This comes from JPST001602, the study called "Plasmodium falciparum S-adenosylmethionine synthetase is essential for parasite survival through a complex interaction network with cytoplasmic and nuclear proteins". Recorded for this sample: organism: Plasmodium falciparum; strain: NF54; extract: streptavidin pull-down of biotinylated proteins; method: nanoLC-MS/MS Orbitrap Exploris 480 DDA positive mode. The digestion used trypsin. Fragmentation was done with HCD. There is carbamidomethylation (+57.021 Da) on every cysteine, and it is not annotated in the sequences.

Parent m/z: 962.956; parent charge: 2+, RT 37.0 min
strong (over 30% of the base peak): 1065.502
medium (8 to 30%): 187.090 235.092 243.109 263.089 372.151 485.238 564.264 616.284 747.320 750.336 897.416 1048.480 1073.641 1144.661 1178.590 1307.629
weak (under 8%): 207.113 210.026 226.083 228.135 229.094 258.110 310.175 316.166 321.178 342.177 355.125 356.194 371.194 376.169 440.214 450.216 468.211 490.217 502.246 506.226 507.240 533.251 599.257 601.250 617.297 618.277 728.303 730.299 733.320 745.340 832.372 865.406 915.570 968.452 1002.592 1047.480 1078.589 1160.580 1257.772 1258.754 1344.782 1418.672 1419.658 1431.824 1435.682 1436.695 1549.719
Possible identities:
  MMINQEIPAFWNESSK | high
Molecular formula: C85H129N21O26S2
Bond coverage: 12 of 15
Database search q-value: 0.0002
Order taken from the database: S14-K16
Fragment assignments: 228.135: IN internal, 235.092: a(2), 243.109: NQ internal, 258.110: QE internal, 263.089: b(2), 316.166: PAF internal, 321.178: y(3), 356.194: INQ internal, 371.194: QEI internal, 372.151: NQE internal, 376.169: b(3), 450.216: y(4), 485.238: INQE internal, 490.217: b(4), 502.246: PAFW internal, 533.251: y(9)^2, 564.264: y(5), 601.250: b(5)-NH3, 618.277: b(5), 730.299: b(6)-NH3, 733.320: y(6)-NH3, 747.320: b(6), 750.336: y(6), 897.416: y(7), 968.452: y(8), 1047.480: y(9)-H2O, 1048.480: y(9)-NH3, 1065.502: y(9), 1160.580: y(10)-H2O, 1178.590: y(10), 1307.629: y(11), 1418.672: y(12)-NH3, 1435.682: y(12), 1436.695: y(12)+i, 1549.719: y(13)